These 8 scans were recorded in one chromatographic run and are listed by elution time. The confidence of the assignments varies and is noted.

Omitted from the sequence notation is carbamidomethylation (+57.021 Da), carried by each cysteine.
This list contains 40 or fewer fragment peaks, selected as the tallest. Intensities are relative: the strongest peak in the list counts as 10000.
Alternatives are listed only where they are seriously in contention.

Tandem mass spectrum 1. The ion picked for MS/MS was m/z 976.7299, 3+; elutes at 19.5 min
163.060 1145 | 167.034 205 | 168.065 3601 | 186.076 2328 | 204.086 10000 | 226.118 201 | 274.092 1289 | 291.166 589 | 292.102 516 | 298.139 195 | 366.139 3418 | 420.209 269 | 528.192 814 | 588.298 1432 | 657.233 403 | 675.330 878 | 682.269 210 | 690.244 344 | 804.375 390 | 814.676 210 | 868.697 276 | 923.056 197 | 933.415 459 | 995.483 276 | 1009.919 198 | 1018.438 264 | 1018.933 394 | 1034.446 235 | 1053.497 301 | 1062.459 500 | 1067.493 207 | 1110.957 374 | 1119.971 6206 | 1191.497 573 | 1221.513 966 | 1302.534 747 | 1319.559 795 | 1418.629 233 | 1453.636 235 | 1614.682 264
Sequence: ENGTDTVQEEEESPAEGSK with an N-glycan of about 892 Da, composition not settled, 90%
Annotated peaks:
| m/z | ion |
|---|---|
| 168.07 | oxonium HexNAc-2H2O |
| 186.08 | oxonium HexNAc-H2O |
| 204.09 | oxonium HexNAc |
| 291.17 | y3 |
| 298.14 | PAE internal |
| 366.14 | oxonium HexHexNAc |
| 420.21 | y4 |
| 528.19 | oxonium Hex2HexNAc |
| 588.30 | y6 |
| 675.33 | y7 |
| 804.38 | y8 |
| 814.68 | Y2 3+ |
| 868.70 | Y3 3+ |
| 933.42 | y9 |
| 1018.44 | Y0 2+ |
| 1018.93 | Y0 2+ isotope |
| 1062.46 | y10 |
| 1119.97 | Y1 2+ |
| 1191.50 | y11 |
| 1221.51 | Y2 2+ |
| 1302.53 | y12-NH3 |
| 1319.56 | y12 |
| 1418.63 | y13 |

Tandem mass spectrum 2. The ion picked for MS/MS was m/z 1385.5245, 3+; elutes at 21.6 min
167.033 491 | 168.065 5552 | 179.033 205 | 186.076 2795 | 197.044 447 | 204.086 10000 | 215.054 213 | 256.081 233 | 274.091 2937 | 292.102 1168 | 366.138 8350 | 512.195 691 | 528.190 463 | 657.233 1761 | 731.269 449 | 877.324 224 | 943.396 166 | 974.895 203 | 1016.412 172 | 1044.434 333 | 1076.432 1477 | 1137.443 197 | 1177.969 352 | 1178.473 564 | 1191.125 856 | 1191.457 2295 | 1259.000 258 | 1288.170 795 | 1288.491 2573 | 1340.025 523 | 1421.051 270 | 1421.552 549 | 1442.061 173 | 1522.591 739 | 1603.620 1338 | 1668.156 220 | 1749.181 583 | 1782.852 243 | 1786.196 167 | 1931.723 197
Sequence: unassigned

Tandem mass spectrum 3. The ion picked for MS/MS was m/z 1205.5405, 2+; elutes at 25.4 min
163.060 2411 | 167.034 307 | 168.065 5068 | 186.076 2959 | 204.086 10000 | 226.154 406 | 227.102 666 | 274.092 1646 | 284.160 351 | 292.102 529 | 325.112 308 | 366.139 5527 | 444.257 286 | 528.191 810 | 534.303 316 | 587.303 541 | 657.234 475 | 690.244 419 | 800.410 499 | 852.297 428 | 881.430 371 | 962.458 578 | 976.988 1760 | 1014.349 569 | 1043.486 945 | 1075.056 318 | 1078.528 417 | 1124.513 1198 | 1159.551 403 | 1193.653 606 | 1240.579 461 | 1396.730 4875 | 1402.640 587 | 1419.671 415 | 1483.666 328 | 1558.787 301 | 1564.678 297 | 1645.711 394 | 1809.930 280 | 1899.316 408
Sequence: no confident match

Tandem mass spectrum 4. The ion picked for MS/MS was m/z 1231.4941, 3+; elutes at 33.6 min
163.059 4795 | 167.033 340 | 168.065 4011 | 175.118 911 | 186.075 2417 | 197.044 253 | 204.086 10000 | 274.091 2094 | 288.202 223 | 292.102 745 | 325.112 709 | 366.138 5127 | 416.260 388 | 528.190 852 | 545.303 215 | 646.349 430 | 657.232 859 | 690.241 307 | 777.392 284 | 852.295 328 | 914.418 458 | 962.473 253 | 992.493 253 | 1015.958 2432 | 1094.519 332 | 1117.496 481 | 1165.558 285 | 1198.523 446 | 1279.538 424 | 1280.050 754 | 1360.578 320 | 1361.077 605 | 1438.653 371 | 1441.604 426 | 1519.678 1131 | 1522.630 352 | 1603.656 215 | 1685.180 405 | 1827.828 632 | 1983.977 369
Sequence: GTFTDCALANMTEQIR carrying about 1865 Da of N-glycan of unsettled composition, 90%
Annotated peaks:
| m/z | ion |
|---|---|
| 168.07 | oxonium HexNAc-2H2O |
| 175.12 | y1 |
| 186.08 | oxonium HexNAc-H2O |
| 204.09 | oxonium HexNAc |
| 288.20 | y2 |
| 366.14 | oxonium HexHexNAc |
| 416.26 | y3 |
| 528.19 | oxonium Hex2HexNAc |
| 545.30 | y4 |
| 646.35 | y5 |
| 777.39 | y6 |
| 914.42 | Y0 2+ |
| 962.47 | y8 |
| 1015.96 | Y1 2+ |
| 1117.50 | Y2 2+ |
| 1198.52 | Y3 2+ |
| 1279.54 | Y4 2+ |
| 1280.05 | Y4 2+ isotope |
| 1360.58 | Y5 2+ |
| 1361.08 | Y5 2+ isotope |
| 1522.63 | b14-H2O |
| 1827.83 | Y0 |

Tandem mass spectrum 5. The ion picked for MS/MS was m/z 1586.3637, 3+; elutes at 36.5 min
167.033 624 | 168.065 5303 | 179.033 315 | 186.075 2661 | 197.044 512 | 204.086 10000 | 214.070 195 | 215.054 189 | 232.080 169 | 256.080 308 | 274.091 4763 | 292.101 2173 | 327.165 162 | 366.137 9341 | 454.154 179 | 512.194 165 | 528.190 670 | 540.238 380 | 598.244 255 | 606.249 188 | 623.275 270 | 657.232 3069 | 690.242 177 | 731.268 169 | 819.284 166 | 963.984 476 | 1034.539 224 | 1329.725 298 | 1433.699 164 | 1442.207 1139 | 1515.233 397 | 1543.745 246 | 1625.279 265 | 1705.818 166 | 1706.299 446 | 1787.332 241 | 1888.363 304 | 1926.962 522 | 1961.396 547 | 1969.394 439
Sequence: no confident match

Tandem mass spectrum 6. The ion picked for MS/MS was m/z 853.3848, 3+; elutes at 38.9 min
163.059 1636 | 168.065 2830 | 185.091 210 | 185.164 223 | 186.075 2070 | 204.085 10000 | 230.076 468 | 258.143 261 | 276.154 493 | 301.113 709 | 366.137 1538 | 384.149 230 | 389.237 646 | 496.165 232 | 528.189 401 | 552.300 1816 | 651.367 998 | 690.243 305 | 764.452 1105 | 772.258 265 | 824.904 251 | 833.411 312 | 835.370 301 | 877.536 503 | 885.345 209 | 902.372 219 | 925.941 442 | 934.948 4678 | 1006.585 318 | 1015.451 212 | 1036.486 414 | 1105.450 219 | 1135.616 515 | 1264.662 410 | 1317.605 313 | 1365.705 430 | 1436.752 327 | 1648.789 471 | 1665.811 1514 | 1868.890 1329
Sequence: DN[Glycan:HexNAc2Hex3]ATEEEILVYLEK, 90%
Elemental formula: C107H172N18O53 | Precursor mass error: +0.3 ppm | Order not fixed by the main ion series: D1-N2, E13-K14
Annotated peaks:
| m/z | ion |
|---|---|
| 168.07 | oxonium HexNAc-2H2O |
| 186.08 | oxonium HexNAc-H2O |
| 204.09 | oxonium HexNAc |
| 230.08 | b2 |
| 258.14 | y2-H2O |
| 276.15 | y2 |
| 301.11 | b3 |
| 366.14 | oxonium HexHexNAc |
| 384.15 | b4-H2O |
| 389.24 | y3 |
| 528.19 | oxonium Hex2HexNAc |
| 552.30 | y4 |
| 651.37 | y5 |
| 764.45 | y6 |
| 772.26 | b7-NH3 |
| 833.41 | Y0 2+ |
| 877.54 | y7 |
| 885.35 | b8-NH3 |
| 902.37 | b8 |
| 934.95 | Y1 2+ |
| 1006.59 | y8 |
| 1015.45 | b9 |
| 1036.49 | Y2 2+ |
| 1135.62 | y9 |
| 1264.66 | y10 |
| 1365.71 | y11 |
| 1436.75 | y12 |
| 1665.81 | Y0 |
| 1868.89 | Y1 |

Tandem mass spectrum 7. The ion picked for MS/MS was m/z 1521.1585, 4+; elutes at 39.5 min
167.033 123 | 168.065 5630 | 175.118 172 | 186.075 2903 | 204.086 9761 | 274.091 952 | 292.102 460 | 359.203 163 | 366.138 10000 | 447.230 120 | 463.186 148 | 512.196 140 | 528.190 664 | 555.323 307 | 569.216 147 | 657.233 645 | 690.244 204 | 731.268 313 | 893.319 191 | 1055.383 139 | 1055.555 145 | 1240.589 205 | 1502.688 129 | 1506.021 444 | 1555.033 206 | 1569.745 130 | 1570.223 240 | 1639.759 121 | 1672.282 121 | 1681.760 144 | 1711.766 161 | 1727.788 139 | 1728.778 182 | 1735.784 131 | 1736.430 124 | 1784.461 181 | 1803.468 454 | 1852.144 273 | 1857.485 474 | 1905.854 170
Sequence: unidentified

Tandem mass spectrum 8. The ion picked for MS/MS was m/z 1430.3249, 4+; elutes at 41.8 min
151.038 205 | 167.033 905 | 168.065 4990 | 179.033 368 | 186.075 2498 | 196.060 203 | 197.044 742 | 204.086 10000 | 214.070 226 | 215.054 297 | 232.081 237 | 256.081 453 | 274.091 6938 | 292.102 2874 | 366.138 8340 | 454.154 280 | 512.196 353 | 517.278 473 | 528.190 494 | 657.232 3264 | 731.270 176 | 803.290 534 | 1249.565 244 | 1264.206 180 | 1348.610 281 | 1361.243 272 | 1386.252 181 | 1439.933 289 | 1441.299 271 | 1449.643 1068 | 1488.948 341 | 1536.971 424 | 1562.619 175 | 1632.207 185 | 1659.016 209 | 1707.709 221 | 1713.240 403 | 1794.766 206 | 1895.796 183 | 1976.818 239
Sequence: not identified

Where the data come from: The peptides come from proteins digested with trypsin. Fragmentation: HCD.